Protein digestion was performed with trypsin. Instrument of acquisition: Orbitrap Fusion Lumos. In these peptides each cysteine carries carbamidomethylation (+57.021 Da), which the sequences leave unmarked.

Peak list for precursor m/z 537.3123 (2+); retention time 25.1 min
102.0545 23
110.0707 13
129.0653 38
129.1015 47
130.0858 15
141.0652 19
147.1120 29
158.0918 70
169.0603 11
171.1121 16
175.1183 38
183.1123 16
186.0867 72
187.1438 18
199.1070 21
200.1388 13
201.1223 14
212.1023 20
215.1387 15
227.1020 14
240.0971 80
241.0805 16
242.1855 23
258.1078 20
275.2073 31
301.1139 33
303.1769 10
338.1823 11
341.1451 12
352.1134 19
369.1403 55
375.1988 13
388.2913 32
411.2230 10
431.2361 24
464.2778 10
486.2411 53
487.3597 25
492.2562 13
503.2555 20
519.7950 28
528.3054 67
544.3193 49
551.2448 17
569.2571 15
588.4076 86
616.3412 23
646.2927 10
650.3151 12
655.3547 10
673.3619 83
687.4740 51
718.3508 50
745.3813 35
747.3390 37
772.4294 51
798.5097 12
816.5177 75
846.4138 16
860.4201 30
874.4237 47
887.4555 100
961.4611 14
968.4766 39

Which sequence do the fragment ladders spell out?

The precursor sits at m/z 537.3123 with charge 2+, so the neutral mass is 1072.610 Da.

Start at 19.018 (water plus a proton) and follow the y series from the C-terminus:
y1 147.1120: +128.0942 = K
y2 275.2073: +128.0953 = K
y3 388.2913: +113.0840 = L/I
y4 487.3597: +99.0684 = V
y5 588.4076: +101.0479 = T
y6 687.4740: +99.0664 = V
y7 816.5177: +129.0437 = E
Difference between MH+ and the last y ion: 257.10 = possibly A + W, or C(+57.02) + P, or E + Q (order not shown)

Combined: [257.10]EVTVLKK. These steps give only the mass of each gap. I and L are not distinguished.

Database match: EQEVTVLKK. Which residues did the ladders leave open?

The gap of 257.10 is EQ, calculated 257.101.
The whole peptide comes to 1072.613 Da, against 1072.610 measured.

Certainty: very high
Assigned peaks:
147.1120  y1
275.2073  y2
388.2913  y3
487.3597  y4
588.4076  y5
687.4740  y6
816.5177  y7
258.1078  b2
129.1015  y1-18
130.0858  y1-17
798.5097  y7-18
464.2778  y8-17^2+
240.0971  b2-18
241.0805  b2-17
369.1403  b3-18
569.2571  b5-18
102.0545  a1
528.3054  p-18^2+
Probably mixed in: TPEELQAER (2+, m/z 536.77): y1 175.1183, b2 199.1070, y3 375.1988, y4 503.2555, y5 616.3412, y6 745.3813, y7 874.4237